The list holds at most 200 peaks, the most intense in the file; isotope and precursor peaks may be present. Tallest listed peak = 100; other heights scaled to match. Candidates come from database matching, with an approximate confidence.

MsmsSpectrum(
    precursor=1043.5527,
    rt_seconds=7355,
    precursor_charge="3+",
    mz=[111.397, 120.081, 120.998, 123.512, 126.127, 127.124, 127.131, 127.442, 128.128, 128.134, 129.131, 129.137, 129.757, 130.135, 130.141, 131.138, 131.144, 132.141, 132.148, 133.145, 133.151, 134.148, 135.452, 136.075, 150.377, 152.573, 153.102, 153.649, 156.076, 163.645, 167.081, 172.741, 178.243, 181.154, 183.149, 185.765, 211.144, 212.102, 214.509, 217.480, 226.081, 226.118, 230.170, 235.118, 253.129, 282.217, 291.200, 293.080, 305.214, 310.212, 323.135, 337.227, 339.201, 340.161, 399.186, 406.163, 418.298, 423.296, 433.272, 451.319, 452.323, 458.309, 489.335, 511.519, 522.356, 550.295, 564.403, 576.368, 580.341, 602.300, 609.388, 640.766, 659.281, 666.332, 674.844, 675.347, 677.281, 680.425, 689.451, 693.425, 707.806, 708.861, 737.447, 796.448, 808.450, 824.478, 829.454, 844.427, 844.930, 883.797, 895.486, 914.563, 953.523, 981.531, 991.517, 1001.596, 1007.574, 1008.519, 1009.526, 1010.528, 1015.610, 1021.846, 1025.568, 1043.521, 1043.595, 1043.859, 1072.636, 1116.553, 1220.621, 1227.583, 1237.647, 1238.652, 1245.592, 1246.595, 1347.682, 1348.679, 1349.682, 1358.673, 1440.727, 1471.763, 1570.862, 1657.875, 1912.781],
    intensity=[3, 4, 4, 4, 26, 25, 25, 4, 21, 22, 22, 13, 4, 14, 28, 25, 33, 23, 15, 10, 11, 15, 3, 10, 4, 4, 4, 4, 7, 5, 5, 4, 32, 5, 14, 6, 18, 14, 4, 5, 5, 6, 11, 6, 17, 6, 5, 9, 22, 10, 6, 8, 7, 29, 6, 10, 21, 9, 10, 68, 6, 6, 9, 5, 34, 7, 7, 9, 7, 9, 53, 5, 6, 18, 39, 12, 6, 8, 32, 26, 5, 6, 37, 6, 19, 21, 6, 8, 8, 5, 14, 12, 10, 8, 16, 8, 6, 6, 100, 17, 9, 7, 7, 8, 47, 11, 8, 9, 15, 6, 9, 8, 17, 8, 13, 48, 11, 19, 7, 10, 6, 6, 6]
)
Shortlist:
#1 [+304.2071]-QFIDSNPNQPLVILEM[+31.9898]ESGASAK[+304.2071] (prob. 90%)
PTMs: a TMTpro tag on the N-terminus, dioxidation on M16 and a TMTpro tag on K23 | Formula: C124[13C]14H224N30[15N]4O45S | Mass error: +0.2 ppm | Cleavages seen: 19 of 22 | From protein: Alanine--tRNA ligase, cytoplasmic (AARS1, P49588) | Residues: 847-869 | Taxon: Homo sapiens | Measured neutral mass: 3127.636 Da
Peak assignments: b6 = 1009.526, y1 = 451.319, y3 = 609.388, b9 = 1348.679, y5 = 737.447, y2 = 522.356, tag reporter = 131.144, int. PNQ = 340.161, tag reporter = 130.141, b3 = 693.425, tag reporter = 126.127, tag reporter = 131.138, tag reporter = 127.124, tag reporter = 127.131, tag reporter = 132.141, tag reporter = 129.131, cleaved tag = 305.214, tag reporter = 128.134, tag reporter = 128.128, y6 = 824.478, y10 = 1358.673, b4 = 808.450, int. PL = 211.144, y9 = 1245.592, b6 isotope = 1010.528, b6-18 = 991.517, tag reporter = 134.148, b8 = 1220.621, tag reporter = 132.148, tag reporter = 130.135, int. NP = 212.102, b5 = 895.486, int. PL-28 = 183.149, tag reporter = 129.137, b9 isotope = 1349.682, tag reporter = 133.151, tag reporter = 133.145, int. LEM[+31.9898] = 406.163, y7 = 953.523, int. PLV = 310.212, y11 = 1471.763, b1 = 433.272, int. PLVI = 423.296, y8 = 1116.553, int. EM[+31.9898] = 293.080, y4 = 680.425, y9 isotope = 1246.595, a6 = 981.531, b2 = 580.341, int. PNQPL = 550.295, int. QPL = 339.201, y1 isotope = 452.323, b12 = 1657.875, int. QP = 226.118, y9-18 = 1227.583, immonium F = 120.081

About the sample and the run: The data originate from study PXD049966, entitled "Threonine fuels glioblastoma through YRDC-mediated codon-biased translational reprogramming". Taxonomy: Homo sapiens. The sample: strain: GSC456; material: glioblastoma stem cells; health: glioblastoma; fraction: 04. Protease: trypsin. Instrument: Orbitrap Fusion Lumos; fragmentation: HCD.